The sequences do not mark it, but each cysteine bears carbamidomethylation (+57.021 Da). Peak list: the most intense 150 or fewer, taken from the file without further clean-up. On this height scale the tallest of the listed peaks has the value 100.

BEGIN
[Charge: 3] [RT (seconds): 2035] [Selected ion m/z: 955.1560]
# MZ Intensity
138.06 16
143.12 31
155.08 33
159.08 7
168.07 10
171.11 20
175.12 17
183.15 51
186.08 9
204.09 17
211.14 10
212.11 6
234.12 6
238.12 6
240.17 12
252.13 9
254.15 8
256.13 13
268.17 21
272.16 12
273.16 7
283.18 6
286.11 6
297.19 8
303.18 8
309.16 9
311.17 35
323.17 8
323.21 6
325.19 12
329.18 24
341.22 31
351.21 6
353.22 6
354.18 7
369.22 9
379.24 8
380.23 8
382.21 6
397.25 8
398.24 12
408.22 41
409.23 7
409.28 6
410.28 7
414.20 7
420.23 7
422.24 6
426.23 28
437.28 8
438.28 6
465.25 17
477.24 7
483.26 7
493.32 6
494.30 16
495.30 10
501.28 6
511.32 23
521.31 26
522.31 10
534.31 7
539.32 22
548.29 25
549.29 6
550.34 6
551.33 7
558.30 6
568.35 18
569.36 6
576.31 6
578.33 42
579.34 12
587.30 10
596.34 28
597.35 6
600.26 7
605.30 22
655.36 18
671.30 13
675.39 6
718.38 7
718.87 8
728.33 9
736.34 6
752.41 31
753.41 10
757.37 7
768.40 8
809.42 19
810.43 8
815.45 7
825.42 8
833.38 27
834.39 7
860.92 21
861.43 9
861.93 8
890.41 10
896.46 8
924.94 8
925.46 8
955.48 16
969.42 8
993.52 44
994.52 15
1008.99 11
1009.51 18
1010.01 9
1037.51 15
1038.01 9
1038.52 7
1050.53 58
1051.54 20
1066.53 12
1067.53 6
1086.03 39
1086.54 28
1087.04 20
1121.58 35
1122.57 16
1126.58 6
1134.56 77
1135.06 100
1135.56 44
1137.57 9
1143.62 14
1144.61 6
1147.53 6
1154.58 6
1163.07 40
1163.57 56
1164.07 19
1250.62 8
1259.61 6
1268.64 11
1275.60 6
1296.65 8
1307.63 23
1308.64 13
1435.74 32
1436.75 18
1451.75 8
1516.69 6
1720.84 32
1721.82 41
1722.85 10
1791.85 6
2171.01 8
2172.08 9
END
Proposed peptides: {"GLTGPIGPPGPAGAP(ox)GDKGEAGPSGPPGPTGAR": 0.70}
Precursor neutral mass: 2862.446 Da
Identified fragments:
* 175.12 = y1
* 303.18 = y3
* 501.28 = y5
* 558.30 = y6
* 655.36 = y7
* 752.41 = y8
* 809.42 = y9
* 896.46 = y10
* 993.52 = y11
* 1050.53 = y12
* 1121.58 = y13
* 1250.62 = y14
* 1307.63 = y15
* 1435.74 = y16
* 1720.84 = y19
* 860.92 = y19++
* 1791.85 = y20
* 924.94 = y21++
* 1008.99 = y23++
* 1037.51 = y24++
* 1086.03 = y25++
* 1134.56 = y26++
* 1163.07 = y27++
* 1296.65 = y30++
* 171.11 = b2
* 272.16 = b3
* 329.18 = b4
* 426.23 = b5
* 539.32 = b6
* 596.34 = b7
* 1143.62 = b14
* 1259.61 = y29-NH3++
* 254.15 = b3-H2O
* 311.17 = b4-H2O
* 408.22 = b5-H2O
* 521.31 = b6-H2O
* 578.33 = b7-H2O
* 675.39 = b8-H2O
* 143.12 = a2
* 398.24 = a5
* 511.32 = a6
* 568.35 = a7
* 155.08 = int GP
* 159.08 = int TG
* 183.15 = int PI-CO
* 211.14 = int PI
* 238.12 = int TGP-H2O
* 252.13 = int GPP
* 256.13 = int TGP
* 268.17 = int GPI
* 286.11 = int P(ox)GD
* 309.16 = int GPPG
* 323.17 = int PGPA
* 325.19 = int GPIG
* 369.22 = int LTGP
* 414.20 = int P(ox)GDK
* 420.23 = int PPGPA
* 600.26 = int P(ox)GDKGE
* 409.23 = b5-H2O iso1
* 522.31 = b6-H2O iso1
* 569.36 = a7 iso1
* 579.34 = b7-H2O iso1
* 597.35 = b7 iso1
* 753.41 = y8 iso1
* 810.43 = y9 iso1
* 861.43 = y19++ iso1
* 861.93 = y19++ iso2
* 994.52 = y11 iso1
* 1038.01 = y24++ iso1
* 1038.52 = y24++ iso2
* 1051.54 = y12 iso1
* 1086.54 = y25++ iso1
* 1087.04 = y25++ iso2
* 1135.06 = y26++ iso1
* 1135.56 = y26++ iso2
* 1163.57 = y27++ iso1
* 1164.07 = y27++ iso2
* 1308.64 = y15 iso1
* 1436.75 = y16 iso1

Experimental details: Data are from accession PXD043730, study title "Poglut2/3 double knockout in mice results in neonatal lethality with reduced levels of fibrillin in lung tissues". The sample was sourced from Mus musculus. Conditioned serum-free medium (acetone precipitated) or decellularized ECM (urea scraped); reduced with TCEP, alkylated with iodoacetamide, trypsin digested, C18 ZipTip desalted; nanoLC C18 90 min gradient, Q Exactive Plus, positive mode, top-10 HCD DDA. Digested with trypsin. The peptide ions were fragmented by HCD.